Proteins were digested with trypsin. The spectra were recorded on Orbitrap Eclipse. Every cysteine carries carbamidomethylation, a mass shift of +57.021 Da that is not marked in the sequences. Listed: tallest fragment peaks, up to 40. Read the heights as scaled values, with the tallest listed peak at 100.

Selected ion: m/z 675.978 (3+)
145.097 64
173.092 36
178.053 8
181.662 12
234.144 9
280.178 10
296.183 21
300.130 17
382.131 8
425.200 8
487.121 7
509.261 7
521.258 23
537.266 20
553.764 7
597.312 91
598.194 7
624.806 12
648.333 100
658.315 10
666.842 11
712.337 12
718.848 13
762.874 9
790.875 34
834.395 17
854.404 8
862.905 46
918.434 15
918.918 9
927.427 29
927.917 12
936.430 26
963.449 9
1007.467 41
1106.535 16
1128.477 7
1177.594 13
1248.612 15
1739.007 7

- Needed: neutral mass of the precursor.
  Neutral mass: 2024.912 Da; formula: (m/z − 1.00728) × 3.

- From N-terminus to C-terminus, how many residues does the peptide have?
  Length: 21 residues.

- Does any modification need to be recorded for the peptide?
  No, none.

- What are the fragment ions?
  y5 = 597.312 | y6 = 712.337 | y7++ = 425.200 | y8 = 936.430 | y9 = 1007.467 | y10 = 1106.535 | y10++ = 553.764 | y12 = 1248.612 | y12++ = 624.806 | y14++ = 718.848 | y16++ = 790.875 | y17++ = 834.395 | y18++ = 862.905 | y19++ = 927.427 | b2 = 173.092 | y8-H2O = 918.434 | y18-NH3++ = 854.404 | y19-NH3++ = 918.918 | a2 = 145.097

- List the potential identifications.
  TAEGSGSSTAAVASHDPSHTR
Estimated confidence: secure

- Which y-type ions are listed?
  y5, y6, y7, y8, y9, y10, y12, y14, y16, y17, y18 and y19.